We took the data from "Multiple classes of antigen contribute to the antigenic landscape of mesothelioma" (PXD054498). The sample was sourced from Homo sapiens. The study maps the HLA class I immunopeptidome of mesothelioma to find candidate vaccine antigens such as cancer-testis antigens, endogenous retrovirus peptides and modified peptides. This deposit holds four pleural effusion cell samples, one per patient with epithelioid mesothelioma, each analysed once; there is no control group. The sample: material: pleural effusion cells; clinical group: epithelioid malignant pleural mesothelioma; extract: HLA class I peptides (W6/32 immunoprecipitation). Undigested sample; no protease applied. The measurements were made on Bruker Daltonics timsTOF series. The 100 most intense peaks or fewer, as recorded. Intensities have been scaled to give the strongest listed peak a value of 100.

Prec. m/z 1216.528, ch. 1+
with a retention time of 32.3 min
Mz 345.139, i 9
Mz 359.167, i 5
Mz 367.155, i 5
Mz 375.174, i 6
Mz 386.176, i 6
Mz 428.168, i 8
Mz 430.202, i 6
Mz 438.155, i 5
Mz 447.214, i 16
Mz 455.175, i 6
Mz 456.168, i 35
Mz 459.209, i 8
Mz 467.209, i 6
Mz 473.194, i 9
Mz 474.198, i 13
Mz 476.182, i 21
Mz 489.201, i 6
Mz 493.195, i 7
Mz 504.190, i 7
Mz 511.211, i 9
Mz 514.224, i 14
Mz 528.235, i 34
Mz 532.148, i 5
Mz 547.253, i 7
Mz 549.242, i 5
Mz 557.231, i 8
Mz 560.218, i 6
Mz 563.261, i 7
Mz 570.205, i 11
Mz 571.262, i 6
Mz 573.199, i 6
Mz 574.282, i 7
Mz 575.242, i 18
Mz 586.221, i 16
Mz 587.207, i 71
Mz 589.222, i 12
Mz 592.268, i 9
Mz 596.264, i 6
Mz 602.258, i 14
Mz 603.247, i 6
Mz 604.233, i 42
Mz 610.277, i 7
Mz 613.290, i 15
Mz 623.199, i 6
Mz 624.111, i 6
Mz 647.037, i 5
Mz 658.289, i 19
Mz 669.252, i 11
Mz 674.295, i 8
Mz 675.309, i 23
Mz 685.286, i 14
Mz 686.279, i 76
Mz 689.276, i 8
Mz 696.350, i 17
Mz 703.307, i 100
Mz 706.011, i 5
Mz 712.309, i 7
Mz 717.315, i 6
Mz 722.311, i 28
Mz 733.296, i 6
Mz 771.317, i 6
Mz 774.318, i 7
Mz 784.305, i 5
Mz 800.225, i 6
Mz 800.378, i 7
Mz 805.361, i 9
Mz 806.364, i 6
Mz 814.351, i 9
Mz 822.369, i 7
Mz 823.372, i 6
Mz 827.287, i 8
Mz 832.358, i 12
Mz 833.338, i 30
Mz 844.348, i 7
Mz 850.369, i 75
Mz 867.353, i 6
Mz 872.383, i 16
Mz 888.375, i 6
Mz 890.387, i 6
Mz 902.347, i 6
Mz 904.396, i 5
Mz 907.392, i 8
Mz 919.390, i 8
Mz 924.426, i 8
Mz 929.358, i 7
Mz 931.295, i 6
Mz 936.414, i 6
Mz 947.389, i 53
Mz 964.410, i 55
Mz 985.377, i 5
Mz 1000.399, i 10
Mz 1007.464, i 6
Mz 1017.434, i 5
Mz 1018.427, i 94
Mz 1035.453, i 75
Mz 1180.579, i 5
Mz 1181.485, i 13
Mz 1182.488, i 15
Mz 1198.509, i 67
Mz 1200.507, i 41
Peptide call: QTDQMVFNAY
Confidence: firm, 99%
Mods: none
Matched intensity: 59%
Bonds covered: 7 of 9
Observed mass: 1215.521 Da
Assignments: 703.307 b6, 1018.427 b9-NH3, 686.279 b6-NH3, 1035.453 b9, 850.369 b7, 587.207 b5-NH3, 1198.509 precursor-H2O, 964.410 b8, 947.389 b8-NH3, 604.233 b5, 833.338 b7-NH3, 675.309 a6, 476.182 int(TDQM), 586.221 b5-H2O, 872.383 y7, 613.290 y5, 685.286 b6-H2O, 514.224 y4, 474.198 int(DQMV), 832.358 b7-H2O, 345.139 b3, 473.194 b4, 822.369 a7, 1007.464 a9, 823.372 a7 iso1, 936.414 a8, 596.264 y5-NH3, 1017.434 b9-H2O, 359.167 int(QMV), 367.155 y3